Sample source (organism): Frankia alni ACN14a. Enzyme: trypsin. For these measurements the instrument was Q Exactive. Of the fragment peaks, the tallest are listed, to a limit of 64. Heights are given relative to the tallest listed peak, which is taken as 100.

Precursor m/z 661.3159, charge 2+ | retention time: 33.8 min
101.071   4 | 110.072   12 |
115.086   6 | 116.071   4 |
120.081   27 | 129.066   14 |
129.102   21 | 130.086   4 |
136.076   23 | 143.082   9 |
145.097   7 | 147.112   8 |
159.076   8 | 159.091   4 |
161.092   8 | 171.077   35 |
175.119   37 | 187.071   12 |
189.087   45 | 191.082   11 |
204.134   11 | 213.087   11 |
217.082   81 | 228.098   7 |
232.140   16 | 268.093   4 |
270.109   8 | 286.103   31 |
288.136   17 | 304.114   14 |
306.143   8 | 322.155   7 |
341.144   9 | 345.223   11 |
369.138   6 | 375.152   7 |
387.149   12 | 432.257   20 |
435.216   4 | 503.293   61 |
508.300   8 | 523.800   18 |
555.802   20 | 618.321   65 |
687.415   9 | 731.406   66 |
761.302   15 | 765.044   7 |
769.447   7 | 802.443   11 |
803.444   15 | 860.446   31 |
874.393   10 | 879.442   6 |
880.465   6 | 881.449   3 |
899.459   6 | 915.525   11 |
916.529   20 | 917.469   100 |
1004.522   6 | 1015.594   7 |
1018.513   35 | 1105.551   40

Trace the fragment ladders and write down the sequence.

At charge 2+, a precursor m/z of 661.3159 gives a neutral mass of 1320.617 Da.

From a start of water plus a proton (19.018), the y ions read from the C-terminal end:
y1 175.119: +156.101 = R
y2 232.140: +57.021 = G
y3 345.223: +113.083 = L/I
y4 432.257: +87.034 = S
y5 503.293: +71.036 = A
y6 618.321: +115.028 = D
y7 731.406: +113.085 = L/I
y8 860.446: +129.040 = E
y9 917.469: +57.023 = G
y10 1018.513: +101.044 = T
y11 1105.551: +87.038 = S
Step from the last y ion to MH+: 216.07 = a mass that would fit D + T, or E + S

b-ion ladder, read starting at the N-terminus, from a single proton (1.007):
b2 217.082: +216.075 = a mass that would fit D + T, or E + S
b3 304.114: +87.032 = S

These singly charged ions give only part of the sequence: [gap 216.075]STGELDASLGR. L is written for L/I.

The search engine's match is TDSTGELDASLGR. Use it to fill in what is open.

TD accounts for the 216.075 gap (calc. 216.075).
Calculated mass 1320.616 Da; observed 1320.617 Da.

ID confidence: almost certain, 99%
Marked peaks: 917.469 [y9] | 217.082 [b2] | 731.406 [y7] | 618.321 [y6] | 503.293 [y5] | 189.087 [a2] | 1105.551 [y11] | 175.119 [y1] | 1018.513 [y10] | 860.446 [y8] | 286.103 [b3-H2O] | 432.257 [y4] | 232.140 [y2] | 304.114 [b3] | 387.149 [b4-H2O] | 187.071 [int GE] | 345.223 [y3] | 375.152 [int STGE] | 899.459 [y9-H2O]
Likely interfering peptide: GTFVIDKEGVVR, 2+, precursor 660.37. Ions: 159.076 [b2] | 306.143 [b3] | 687.415 [y6] | 802.443 [y7] | 915.525 [y8]